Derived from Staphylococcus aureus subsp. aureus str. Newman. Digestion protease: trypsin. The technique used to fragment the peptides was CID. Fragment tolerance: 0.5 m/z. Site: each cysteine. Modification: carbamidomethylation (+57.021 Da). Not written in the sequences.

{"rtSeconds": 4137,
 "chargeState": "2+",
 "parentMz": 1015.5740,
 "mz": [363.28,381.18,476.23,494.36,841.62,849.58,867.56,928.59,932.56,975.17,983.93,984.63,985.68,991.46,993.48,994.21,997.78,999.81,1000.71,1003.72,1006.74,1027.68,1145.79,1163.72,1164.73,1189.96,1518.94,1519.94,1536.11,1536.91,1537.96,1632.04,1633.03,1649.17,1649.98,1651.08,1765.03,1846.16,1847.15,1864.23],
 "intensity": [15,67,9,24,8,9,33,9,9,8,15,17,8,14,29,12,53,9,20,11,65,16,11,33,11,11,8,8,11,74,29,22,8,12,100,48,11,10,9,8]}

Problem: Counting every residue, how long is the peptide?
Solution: 18 residues long.

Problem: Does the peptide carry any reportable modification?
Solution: Yes. Present: a heavy SILAC label on R1, a heavy SILAC label on K10 and a heavy SILAC label on R18.

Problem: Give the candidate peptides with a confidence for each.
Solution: R[Label:13C(6)15N(4)]VDIPSYSVK[Label:13C(6)15N(2)]PGQTISVR[Label:13C(6)15N(4)]
Est. probability: 99%

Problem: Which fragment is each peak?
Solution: 867.56 [y8] | 1003.72 [y9 +K[Label:13C(6)15N(2)]] | 1189.96 [y11 +SV] | 1536.91 [y14 +PSY] | 1649.98 [y15 +I] | 1765.03 [y16 +D] | 1864.23 [y17 +V] | 932.56 [y17^2+] | 381.18 [b3 +R[Label:13C(6)15N(4)]VD] | 494.36 [b4 +I] | 841.62 [b7 +PSY] | 928.59 [b8 +S] | 1027.68 [b9 +V] | 1163.72 [b10 +K[Label:13C(6)15N(2)]] | 1846.16 [b17] | 849.58 [y8-18] | 1519.94 [y14-17] | 363.28 [b3-18] | 476.23 [b4-18] | 1145.79 [b10-18] | 1632.04 [y15-18 or a15] | 1006.74 [precursor-18^2+] | 1164.73 [b10 iso1] | 1537.96 [y14 iso1] | 1651.08 [y15 iso1] | 1847.15 [b17 iso1]

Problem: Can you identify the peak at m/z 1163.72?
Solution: Ion b10 is the peak at m/z 1163.72: the first 10 residues (RVDIPSYSVK), charge 1+.